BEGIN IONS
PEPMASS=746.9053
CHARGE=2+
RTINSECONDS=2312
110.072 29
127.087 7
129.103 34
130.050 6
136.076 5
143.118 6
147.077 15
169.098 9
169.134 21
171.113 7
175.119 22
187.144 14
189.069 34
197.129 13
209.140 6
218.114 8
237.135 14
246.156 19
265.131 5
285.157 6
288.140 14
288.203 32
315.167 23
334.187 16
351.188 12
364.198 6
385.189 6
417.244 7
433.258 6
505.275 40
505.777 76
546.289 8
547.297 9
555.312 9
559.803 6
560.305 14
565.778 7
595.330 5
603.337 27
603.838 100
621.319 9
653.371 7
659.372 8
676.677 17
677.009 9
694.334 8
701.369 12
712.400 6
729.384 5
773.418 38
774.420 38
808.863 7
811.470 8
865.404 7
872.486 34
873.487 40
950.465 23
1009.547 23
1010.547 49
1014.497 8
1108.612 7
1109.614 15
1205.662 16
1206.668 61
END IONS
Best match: MGVPVHVNIEEIR 99%
Chemical formula: C65H109N19O19S
Monoisotopic mass: 1491.7868 Da
Mass error: +6.2 ppm
Observed mass: 1491.796 Da
Residues whose order the peaks leave open: M1-G2
Matched peaks: 110.072 imm. H | 175.119 y1 | 189.069 b2 | 288.140 b3 | 288.203 y2 | 334.187 internal PVH | 385.189 b4 | 417.244 y3 | 433.258 internal VPVH | 505.275 y8^2+ | 546.289 y4 | 547.297 internal PVHVN | 603.337 y10^2+ | 621.319 b6 | 659.372 y5 | 773.418 y6 | 774.420 y6 M+1 | 872.486 y7 | 1009.547 y8 | 1108.612 y9 | 1205.662 y10

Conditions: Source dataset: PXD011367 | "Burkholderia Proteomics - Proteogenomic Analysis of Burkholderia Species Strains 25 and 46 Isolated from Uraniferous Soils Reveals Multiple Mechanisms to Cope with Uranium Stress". Biological source: Burkholderia sp. H5.7(2011). Sample conditions: strain: SRS-46; genome: SAMN08567954; material: cells; treatment: uranyl nitrate; dose: 1000 µM uranium; time: 1 day; medium: 4 M medium with 0.04% yeast extract. Peptides were generated by digestion with trypsin. Which instrument? Q Exactive.